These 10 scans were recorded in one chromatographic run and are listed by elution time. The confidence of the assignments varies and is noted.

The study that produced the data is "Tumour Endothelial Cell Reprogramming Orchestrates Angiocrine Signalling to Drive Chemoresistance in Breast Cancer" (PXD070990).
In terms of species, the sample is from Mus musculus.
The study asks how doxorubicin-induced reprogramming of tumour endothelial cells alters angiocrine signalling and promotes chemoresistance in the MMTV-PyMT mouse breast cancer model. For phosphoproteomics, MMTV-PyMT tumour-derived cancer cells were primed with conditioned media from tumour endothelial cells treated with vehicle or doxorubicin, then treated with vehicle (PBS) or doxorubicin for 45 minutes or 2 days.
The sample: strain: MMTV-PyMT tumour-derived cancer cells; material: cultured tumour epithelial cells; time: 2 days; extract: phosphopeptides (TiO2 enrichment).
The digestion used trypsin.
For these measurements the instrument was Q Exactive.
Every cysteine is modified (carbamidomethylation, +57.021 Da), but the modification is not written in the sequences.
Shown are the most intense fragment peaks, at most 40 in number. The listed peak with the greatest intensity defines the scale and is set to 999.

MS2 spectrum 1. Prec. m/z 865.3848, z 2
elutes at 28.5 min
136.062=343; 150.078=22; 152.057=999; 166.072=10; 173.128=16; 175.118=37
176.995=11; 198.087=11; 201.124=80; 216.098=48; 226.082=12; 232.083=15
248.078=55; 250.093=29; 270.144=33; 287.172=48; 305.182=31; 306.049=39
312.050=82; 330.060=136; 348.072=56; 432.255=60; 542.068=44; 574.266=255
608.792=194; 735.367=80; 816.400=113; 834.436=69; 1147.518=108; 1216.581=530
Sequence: LSSQPS[+79.9663]TDVSTDKER (confidence 65%); alternatively LSSQPST[+79.9663]DVSTDKER (confidence 25%)
These differ only in where the modification sits.
Explained peaks, taking the likeliest candidate: 175.118 [y1], 432.255 [y3], 735.367 [y6], 834.436 [y7], 201.124 [b2], 1216.581 [y11-H3PO4], 608.792 [y11-H3PO4²⁺], 270.144 [b3-H2O], 173.128 [a2], 816.400 [precursor-H3PO4²⁺]

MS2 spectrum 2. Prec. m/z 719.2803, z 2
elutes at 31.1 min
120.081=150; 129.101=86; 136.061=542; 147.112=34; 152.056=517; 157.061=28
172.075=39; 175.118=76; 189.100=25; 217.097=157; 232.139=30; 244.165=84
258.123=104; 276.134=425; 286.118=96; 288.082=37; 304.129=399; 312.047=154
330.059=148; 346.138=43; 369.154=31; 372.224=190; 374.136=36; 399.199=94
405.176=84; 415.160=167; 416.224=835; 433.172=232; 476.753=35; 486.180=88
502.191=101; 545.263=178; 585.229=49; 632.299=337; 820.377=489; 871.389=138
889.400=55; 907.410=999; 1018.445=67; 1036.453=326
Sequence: SS[+79.9663]FESTSSEPSGR (confidence 75%); alternatively S[+79.9663]SFESTSSEPSGR (confidence 20%)
These differ only in where the modification sits.
Explained peaks, taking the likeliest candidate: 175.118 [y1], 232.139 [y2], 416.224 [y4], 545.263 [y5], 632.299 [y6], 820.377 [y8], 907.410 [y9], 1036.453 [y10], 399.199 [y4-NH3], 889.400 [y9-H2O], 1018.445 [y10-H2O], 157.061 [b2-H3PO4], 304.129 [b3-H3PO4], 433.172 [b4-H3PO4], 120.081 [immonium F]

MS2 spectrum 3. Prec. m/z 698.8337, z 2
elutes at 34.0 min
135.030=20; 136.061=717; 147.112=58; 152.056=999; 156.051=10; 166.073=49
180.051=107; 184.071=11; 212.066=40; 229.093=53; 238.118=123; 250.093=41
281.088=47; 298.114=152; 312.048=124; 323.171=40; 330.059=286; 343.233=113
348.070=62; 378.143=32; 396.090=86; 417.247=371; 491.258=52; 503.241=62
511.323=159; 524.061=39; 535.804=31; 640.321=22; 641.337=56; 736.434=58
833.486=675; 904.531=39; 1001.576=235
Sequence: NNS[+79.9663]PAPPQPAPVK (confidence 99%)
Explained peaks: 147.112 [y1], 343.233 [y3], 511.323 [y5], 736.434 [y7], 833.486 [y8], 417.247 [y8²⁺], 904.531 [y9], 1001.576 [y10], 229.093 [b2], 396.090 [b3], 535.804 [y11-H3PO4²⁺], 212.066 [b2-NH3], 298.114 [b3-H3PO4], 323.171 [int PPQ], 491.258 [int PAPPQ]

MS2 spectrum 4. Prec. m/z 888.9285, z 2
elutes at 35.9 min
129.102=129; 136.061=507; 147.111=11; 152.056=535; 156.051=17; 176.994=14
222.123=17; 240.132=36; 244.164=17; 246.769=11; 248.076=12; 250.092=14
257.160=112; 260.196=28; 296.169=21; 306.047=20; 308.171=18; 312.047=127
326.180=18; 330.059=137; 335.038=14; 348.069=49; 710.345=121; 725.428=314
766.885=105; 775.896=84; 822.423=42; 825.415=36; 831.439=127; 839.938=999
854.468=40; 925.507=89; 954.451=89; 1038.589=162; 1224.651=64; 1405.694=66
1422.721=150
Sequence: KQS[+79.9663]EADLAEPRPDLK (confidence 99%)
Explained peaks: 147.111 [y1], 260.196 [y2], 725.428 [y6], 854.468 [y7], 925.507 [y8], 1038.589 [y9], 1224.651 [y11], 257.160 [b2], 129.102 [y1-H2O], 1422.721 [y13-H3PO4], 775.896 [y14-H3PO4²⁺], 240.132 [b2-NH3], 326.180 [b3-H3PO4], 825.415 [b8-H3PO4], 954.451 [b9-H3PO4], 710.345 [b13-H3PO4²⁺], 766.885 [b14-H3PO4²⁺], 839.938 [precursor-H3PO4²⁺]

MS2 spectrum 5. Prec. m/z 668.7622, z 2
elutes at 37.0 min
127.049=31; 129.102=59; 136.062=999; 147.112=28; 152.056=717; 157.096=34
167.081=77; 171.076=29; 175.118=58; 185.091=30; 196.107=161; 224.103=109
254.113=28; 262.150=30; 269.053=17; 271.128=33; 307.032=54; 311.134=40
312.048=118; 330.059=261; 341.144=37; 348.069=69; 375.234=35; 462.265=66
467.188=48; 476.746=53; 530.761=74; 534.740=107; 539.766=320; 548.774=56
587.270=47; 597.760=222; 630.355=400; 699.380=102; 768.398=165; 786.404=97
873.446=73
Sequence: TS[+79.9663]PSSS[+79.9663]PASLSR (confidence 85%); alternatively T[+79.9663]SPSSS[+79.9663]PASLSR (confidence 5%)
These differ only in where the modification sits.
Explained peaks, taking the likeliest candidate: 175.118 [y1], 262.150 [y2], 375.234 [y3], 462.265 [y4], 630.355 [y6], 534.740 [y10²⁺], 269.053 [b2], 699.380 [y7-H3PO4], 786.404 [y8-H3PO4], 873.446 [y9-H3PO4], 171.076 [b2-H3PO4]

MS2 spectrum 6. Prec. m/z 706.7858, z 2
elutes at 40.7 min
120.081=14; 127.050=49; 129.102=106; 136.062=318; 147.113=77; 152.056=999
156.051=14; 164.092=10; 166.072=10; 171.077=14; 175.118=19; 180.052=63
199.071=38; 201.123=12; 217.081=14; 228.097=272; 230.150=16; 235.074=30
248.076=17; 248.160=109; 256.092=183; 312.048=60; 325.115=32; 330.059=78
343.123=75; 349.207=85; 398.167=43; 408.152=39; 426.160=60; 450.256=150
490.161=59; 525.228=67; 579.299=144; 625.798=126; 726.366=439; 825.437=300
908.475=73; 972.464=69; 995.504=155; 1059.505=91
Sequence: GS[+79.9663]ESM[+15.9949]VFETTTK (confidence 99%)
Explained peaks: 147.113 [y1], 248.160 [y2], 349.207 [y3], 450.256 [y4], 579.299 [y5], 726.366 [y6], 825.437 [y7], 972.464 [y8], 1059.505 [y9], 129.102 [y1-H2O], 230.150 [y2-H2O], 908.475 [y8-CH4SO], 995.504 [y9-CH4SO], 127.050 [b2-H3PO4], 256.092 [b3-H3PO4], 343.123 [b4-H3PO4], 490.161 [b5-H3PO4], 199.071 [int ES-H2O], 217.081 [int ES], 235.074 [int SM[+15.9949]], 120.081 [immonium F]

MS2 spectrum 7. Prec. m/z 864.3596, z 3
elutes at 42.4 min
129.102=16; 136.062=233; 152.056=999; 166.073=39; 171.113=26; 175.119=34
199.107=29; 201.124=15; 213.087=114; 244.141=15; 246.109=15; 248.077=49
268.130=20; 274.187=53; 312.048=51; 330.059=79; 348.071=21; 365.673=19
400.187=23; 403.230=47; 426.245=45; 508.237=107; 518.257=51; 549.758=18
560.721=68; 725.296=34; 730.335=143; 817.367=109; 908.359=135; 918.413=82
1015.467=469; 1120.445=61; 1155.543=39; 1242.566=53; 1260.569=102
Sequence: SRS[+79.9663]LSNS[+79.9663]NPDISGTPTSPDDEVR (confidence 70%); alternatively SRSLS[+79.9663]NS[+79.9663]NPDISGTPTSPDDEVR (confidence 10%); alternatively S[+79.9663]RSLSNS[+79.9663]NPDISGTPTSPDDEVR (confidence 5%); alternatively SRS[+79.9663]LS[+79.9663]NSNPDISGTPTSPDDEVR (confidence 5%)
These differ only in where the modification sits.
Explained peaks, taking the likeliest candidate: 175.119 [y1], 274.187 [y2], 403.230 [y3], 518.257 [y4], 730.335 [y6], 365.673 [y6²⁺], 817.367 [y7], 918.413 [y8], 1015.467 [y9], 508.237 [y9²⁺], 1260.569 [y12], 244.141 [b2], 725.296 [b6], 549.758 [y10-H2O²⁺], 1242.566 [y12-H2O], 426.245 [b4-H3PO4], 908.359 [b8-H3PO4], 1120.445 [b10-H3PO4], 560.721 [b10-H3PO4²⁺], 171.113 [int TP-CO], 199.107 [int TP], 201.124 [int LS], 213.087 [int PD], 246.109 [int SGT]

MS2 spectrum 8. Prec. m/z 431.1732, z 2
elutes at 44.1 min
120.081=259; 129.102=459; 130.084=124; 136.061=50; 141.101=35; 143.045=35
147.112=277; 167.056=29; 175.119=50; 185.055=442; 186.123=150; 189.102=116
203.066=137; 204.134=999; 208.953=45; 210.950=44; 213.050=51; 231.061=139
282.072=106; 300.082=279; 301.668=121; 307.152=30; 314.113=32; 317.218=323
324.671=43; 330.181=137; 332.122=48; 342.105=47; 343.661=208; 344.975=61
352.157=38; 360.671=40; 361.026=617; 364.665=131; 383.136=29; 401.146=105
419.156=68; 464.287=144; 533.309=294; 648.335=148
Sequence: DDS[+79.9663]FLGK (confidence 99%)
Explained peaks: 147.112 [y1], 204.134 [y2], 317.218 [y3], 464.287 [y4], 231.061 [b2], 129.102 [y1-H2O], 130.084 [y1-NH3], 186.123 [y2-H2O], 533.309 [y5-H3PO4], 648.335 [y6-H3PO4], 324.671 [y6-H3PO4²⁺], 213.050 [b2-H2O], 300.082 [b3-H3PO4], 203.066 [a2], 120.081 [immonium F]

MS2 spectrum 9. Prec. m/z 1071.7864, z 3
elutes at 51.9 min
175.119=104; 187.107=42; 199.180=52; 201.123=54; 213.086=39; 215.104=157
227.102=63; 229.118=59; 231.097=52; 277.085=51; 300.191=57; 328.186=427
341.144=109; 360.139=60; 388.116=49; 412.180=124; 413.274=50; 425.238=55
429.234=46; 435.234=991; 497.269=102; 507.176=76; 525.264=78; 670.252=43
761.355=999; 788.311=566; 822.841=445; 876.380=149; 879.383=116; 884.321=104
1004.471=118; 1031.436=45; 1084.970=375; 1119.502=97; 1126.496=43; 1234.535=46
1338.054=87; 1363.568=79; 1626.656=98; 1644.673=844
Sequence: VDIITEEM[+15.9949]PENALPS[+79.9663]DEDDKDPNDPYR (confidence 99%)
Explained peaks: 175.119 [y1], 435.234 [y3], 761.355 [y6], 876.380 [y7], 1004.471 [y8], 1119.502 [y9], 1234.535 [y10], 1363.568 [y11], 215.104 [b2], 328.186 [b3], 1644.673 [y14-H3PO4], 822.841 [y14-H3PO4²⁺], 879.383 [y15-H3PO4²⁺], 1084.970 [y19-H3PO4²⁺], 1338.054 [y23-H3PO4²⁺], 187.107 [a2], 300.191 [a3], 201.123 [int DI-CO], 213.086 [int DP], 227.102 [int PE], 229.118 [int DI], 231.097 [int TE], 277.085 [int EM[+15.9949]], 341.144 [int PEN], 360.139 [int TEE], 412.180 [int PENA], 507.176 [int TEEM[+15.9949]], 525.264 [int PENAL]

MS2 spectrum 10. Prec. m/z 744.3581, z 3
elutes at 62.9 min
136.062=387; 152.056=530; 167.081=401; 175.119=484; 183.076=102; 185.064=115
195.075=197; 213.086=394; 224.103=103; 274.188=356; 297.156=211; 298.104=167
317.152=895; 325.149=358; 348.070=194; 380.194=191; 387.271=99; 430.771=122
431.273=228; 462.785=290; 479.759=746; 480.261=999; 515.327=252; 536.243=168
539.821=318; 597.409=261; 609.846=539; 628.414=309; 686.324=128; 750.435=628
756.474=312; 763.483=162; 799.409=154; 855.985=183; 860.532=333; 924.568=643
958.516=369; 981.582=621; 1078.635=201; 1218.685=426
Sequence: SS[+79.9663]PAPNPALAS[+79.9663]PGPAQLQLVR (confidence 75%); alternatively S[+79.9663]SPAPNPALAS[+79.9663]PGPAQLQLVR (confidence 25%)
These differ only in where the modification sits.
Explained peaks, taking the likeliest candidate: 175.119 [y1], 274.188 [y2], 387.271 [y3], 515.327 [y4], 628.414 [y5], 756.474 [y6], 924.568 [y8], 462.785 [y8²⁺], 981.582 [y9], 1078.635 [y10], 539.821 [y10²⁺], 1218.685 [y12-H3PO4], 609.846 [y12-H3PO4²⁺], 750.435 [y15-H3PO4²⁺], 855.985 [y17-H3PO4²⁺], 325.149 [b4-H3PO4], 536.243 [b6-H3PO4], 297.156 [int PAQ], 380.194 [int PAPN]